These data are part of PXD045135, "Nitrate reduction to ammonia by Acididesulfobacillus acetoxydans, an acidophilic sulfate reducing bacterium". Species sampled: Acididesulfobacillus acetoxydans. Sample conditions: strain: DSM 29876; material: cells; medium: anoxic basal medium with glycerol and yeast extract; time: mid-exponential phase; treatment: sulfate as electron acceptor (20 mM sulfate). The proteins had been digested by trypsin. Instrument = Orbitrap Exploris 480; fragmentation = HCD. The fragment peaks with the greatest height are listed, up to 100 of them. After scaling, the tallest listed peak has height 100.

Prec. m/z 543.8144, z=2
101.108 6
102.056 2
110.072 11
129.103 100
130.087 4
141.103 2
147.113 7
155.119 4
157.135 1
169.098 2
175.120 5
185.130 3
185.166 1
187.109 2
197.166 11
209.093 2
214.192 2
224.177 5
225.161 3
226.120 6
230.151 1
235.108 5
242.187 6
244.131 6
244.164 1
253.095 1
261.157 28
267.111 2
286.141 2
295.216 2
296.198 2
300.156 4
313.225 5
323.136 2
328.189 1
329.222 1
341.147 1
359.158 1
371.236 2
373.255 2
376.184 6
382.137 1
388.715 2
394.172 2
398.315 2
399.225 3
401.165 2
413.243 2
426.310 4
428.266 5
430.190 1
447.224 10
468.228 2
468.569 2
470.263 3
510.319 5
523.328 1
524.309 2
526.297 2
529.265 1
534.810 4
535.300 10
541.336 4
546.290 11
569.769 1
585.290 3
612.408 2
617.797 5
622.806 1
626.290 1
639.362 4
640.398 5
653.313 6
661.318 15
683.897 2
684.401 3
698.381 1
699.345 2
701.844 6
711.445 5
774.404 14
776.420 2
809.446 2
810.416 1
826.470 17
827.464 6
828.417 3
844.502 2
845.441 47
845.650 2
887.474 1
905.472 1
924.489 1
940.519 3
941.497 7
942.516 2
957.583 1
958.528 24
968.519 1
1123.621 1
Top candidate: KLALDVADNK
Confidence in the match: almost certain
PTMs: none
Chemical formula: C47H83N13O16
Share of listed intensity explained: 71%
Protein match: Extracellular ligand-binding receptor (DEACI_0435, A0A8S0XAH4)
Protein positions: 77-86
Protein's organism: Acididesulfobacillus acetoxydans
Measured neutral mass: 1085.614 Da
Fragment matches: a1 at 101.108, y1-H2O at 129.103, y1-NH3 at 130.087, y1 at 147.113, internal LA-CO at 157.135, internal LA at 185.130, a2 at 214.192, b2-H2O at 224.177, b2-NH3 at 225.161, b2 at 242.187, y2-NH3 at 244.131, y2 at 261.157, internal DVA at 286.141, b3-H2O at 295.216, b3-NH3 at 296.198, internal ALD at 300.156, b3 at 313.225, internal LDV at 328.189, y3-NH3 at 359.158, y3 at 376.184, a4 at 398.315, internal ALDV at 399.225, internal DVAD at 401.165, internal LALD at 413.243, b4 at 426.310, y4 at 447.224, b5-H2O at 523.328, b5-NH3 at 524.309, y5-NH3 at 529.265, precursor-H2O++ at 534.810, precursor-NH3++ at 535.300, b5 at 541.336, y5 at 546.290, y6 at 661.318, b7 at 711.445, y7 at 774.404, b8-NH3 at 809.446, b8 at 826.470, y8-NH3 at 828.417, y8 at 845.441, b9 at 940.519, y9-NH3 at 941.497, y9 at 958.528
Probably mixed in: TKVLKDHEPEHPAAEEEHEHVVR/5 at m/z 544.08, with y1 at 175.120, b2 at 230.151, b3 at 329.222, y3 at 373.255, y4 at 510.319, y5 at 639.362, y6 at 776.420